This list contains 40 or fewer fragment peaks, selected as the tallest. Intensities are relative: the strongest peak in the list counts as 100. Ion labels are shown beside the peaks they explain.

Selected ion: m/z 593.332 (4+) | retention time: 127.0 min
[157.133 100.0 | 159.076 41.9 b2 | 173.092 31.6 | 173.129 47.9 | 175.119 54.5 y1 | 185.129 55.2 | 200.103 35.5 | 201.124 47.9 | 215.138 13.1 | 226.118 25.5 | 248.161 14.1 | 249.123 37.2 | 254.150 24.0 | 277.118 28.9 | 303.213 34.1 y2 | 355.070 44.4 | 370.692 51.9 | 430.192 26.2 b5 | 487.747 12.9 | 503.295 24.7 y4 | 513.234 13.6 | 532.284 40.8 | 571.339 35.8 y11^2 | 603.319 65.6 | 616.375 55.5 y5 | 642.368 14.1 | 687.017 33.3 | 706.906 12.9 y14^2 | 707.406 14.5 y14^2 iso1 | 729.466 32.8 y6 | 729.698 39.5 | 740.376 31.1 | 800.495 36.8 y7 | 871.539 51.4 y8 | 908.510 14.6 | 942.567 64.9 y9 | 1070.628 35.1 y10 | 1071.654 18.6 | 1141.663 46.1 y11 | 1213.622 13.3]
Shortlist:
#1 ASDGVVTVSAAATVAQAAAILAEKR - 99%
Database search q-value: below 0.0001; Protein: CBS domain protein (SPO2201, Q5LRC8); Position in protein: 11-35; Organism: Ruegeria pomeroyi; Order not fixed by the main ion series: A1-S2, D3-V5, V6-A11, A12-V14, A22-E23

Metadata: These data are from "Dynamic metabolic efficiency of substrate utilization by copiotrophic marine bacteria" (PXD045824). Species in the dataset: Alteromonas macleodii and Ruegeria pomeroyi DSS-3. Sample conditions: strain: DSS-3; material: cells; medium: acetate. The peptides come from proteins digested with trypsin. Spectra from Orbitrap Fusion.